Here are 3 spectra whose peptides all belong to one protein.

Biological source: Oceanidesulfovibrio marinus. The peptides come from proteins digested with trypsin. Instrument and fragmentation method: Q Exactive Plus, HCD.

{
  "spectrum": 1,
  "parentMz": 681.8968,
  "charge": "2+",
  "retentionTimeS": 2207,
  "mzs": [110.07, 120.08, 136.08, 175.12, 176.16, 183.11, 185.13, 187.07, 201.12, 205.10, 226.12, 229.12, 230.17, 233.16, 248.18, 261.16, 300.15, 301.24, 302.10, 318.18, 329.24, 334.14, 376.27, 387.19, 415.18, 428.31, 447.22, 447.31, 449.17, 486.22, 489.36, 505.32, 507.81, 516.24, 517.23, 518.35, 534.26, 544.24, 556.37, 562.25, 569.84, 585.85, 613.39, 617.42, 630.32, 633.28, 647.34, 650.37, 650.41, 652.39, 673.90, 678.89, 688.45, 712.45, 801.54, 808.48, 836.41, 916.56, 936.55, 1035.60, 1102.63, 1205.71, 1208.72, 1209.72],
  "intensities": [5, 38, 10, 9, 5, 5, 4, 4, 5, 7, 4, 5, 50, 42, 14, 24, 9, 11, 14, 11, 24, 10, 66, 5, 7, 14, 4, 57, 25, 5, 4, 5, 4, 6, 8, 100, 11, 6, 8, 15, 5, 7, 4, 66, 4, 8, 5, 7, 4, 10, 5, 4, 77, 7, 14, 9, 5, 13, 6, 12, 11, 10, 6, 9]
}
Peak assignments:
376.27 y1 +K(tmt)
447.31 y2 +A
518.35 y3 +A
617.42 y4 +V
688.45 y5 +A
801.54 y6 +I
916.56 y7 +D
1102.63 y9 +GE
261.16 b2 +IF
318.18 b3 +G
447.22 b4 +E
562.25 b5 +D
544.24 b5-H2O
233.16 a2
534.26 a5
185.13 internal IA
187.07 internal GE
201.12 internal DI-CO
205.10 internal FG
229.12 internal DI
300.15 internal DIA
302.10 internal GED
334.14 internal FGE
415.18 internal GEDI
449.17 internal FGED
120.08 F immonium
230.17 intact tag
Best hit: IFGEDIAVAAK(tmt)
Reliability: 99%

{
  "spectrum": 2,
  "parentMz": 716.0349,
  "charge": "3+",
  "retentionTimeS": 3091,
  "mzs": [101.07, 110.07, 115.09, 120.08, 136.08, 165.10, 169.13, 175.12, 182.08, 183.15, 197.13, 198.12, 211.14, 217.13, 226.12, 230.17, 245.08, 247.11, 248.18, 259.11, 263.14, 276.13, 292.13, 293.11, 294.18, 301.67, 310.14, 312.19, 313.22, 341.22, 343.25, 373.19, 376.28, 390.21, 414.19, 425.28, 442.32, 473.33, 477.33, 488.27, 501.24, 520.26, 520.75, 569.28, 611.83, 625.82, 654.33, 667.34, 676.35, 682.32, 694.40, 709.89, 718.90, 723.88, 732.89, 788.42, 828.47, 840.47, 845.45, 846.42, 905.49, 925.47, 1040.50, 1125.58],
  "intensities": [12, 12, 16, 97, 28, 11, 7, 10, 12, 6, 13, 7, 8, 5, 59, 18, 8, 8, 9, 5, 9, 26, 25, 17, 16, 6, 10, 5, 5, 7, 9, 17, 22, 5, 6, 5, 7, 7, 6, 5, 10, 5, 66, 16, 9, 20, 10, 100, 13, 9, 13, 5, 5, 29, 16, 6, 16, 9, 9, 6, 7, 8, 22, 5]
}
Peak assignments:
182.08 y1 +Y
310.14 y2 +Q
682.32 y5 +PQF
343.25 b1 +(tmt)-I
788.42 b5
925.47 b6 +H
1040.50 b7 +D
520.75 b7^2
569.28 b8^2 +P
625.82 b9^2 +L
676.35 b10^2 +T
732.89 b11^2 +L
845.45 b13^2 +PQ
292.13 y2-H2O
293.11 y2-NH3
667.34 b10-H2O^2
723.88 b11-H2O^2
183.15 internal PL-CO
198.12 internal PQ-CO
211.14 internal PL
226.12 internal PQ
276.13 internal QF
294.18 internal PLT-H2O
312.19 internal PLT
373.19 internal PQF
425.28 internal PLTL
501.24 internal PQFQ
101.07 Q immonium
110.07 H immonium
120.08 F immonium
136.08 Y immonium
230.17 intact tag
Best hit: (tmt)-IMEQGHDPLTLPQFQY
Reliability: 99%

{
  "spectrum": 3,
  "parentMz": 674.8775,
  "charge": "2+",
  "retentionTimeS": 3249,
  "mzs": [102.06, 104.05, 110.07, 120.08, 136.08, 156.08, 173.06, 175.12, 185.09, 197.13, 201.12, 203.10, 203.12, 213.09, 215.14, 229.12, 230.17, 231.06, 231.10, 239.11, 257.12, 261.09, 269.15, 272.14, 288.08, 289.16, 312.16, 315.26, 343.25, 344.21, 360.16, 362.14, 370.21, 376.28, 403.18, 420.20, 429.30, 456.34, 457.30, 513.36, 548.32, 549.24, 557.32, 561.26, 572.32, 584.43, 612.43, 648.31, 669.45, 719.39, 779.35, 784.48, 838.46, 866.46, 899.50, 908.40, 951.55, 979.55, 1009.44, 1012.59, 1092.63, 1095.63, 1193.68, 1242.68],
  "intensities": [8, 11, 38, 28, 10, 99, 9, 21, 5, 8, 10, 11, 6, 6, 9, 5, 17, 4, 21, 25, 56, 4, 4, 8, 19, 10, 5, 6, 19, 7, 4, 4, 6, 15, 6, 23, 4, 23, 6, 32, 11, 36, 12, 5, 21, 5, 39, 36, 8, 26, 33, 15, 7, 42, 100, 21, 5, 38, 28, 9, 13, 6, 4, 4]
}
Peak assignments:
156.08 y1 +H
257.12 y2 +T
370.21 y3 +I
344.21 b1 +(tmt)-N
457.30 b2 +I
572.32 b3 +D
719.39 b4 +F
866.46 b5 +F
979.55 b6 +L
1092.63 b7 +I
1193.68 b8 +T
239.11 y2-H2O
429.30 a2
838.46 a5
951.55 a6
110.07 H immonium
120.08 F immonium
230.17 intact tag
Best hit: (tmt)-NIDFFLITH
Reliability: 99%

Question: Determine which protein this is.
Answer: MBL fold metallo-hydrolase (DQK91_08175, A0A6P1ZHB3).

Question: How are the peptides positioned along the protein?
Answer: NIDFFLITH (53-61), IMEQGHDPLTLPQFQY (313-328), IFGEDIAVAAK (398-408).

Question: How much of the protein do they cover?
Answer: That is 36 of 545 residues, so 7%.